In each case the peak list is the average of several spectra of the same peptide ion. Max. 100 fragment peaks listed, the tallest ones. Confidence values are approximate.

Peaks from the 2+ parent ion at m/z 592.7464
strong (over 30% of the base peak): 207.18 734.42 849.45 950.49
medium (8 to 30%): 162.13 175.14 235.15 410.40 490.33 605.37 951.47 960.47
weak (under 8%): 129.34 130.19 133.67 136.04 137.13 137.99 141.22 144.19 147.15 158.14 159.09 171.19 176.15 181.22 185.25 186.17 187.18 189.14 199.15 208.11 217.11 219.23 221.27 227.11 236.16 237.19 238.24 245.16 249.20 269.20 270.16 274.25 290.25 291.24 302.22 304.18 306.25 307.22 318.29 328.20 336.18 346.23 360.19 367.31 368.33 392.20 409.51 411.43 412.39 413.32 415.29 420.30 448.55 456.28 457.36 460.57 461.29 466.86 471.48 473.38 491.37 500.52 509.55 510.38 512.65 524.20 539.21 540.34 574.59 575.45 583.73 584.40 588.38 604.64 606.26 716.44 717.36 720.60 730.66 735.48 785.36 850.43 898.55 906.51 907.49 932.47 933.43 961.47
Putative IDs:
* SFTDEDWER	0.99
Elemental formula: C51H69N13O20; Calculated mass: 1183.4782 Da
Peak annotations: 175.14 (y_1); 304.18 (y_2); 490.33 (y_3); 605.37 (y_4); 734.42 (y_5); 849.45 (y_6); 950.49 (y_7); 235.15 (b_2); 336.18 (b_3); 473.38 (y_3-NH3); 716.44 (y_5-H2O); 932.47 (y_7-H2O); 217.11 (b_2-H2O); 207.18 (a_2); 159.09 (imm. W); 491.37 (y_3 13C); 606.26 (y_4 13C); 735.48 (y_5 13C); 850.43 (y_6 13C); 951.47 (y_7 13C)

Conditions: Species sampled: Zea mays. Method used for fragmentation: HCD. The fragment scans are low resolution (about ±0.5 m/z).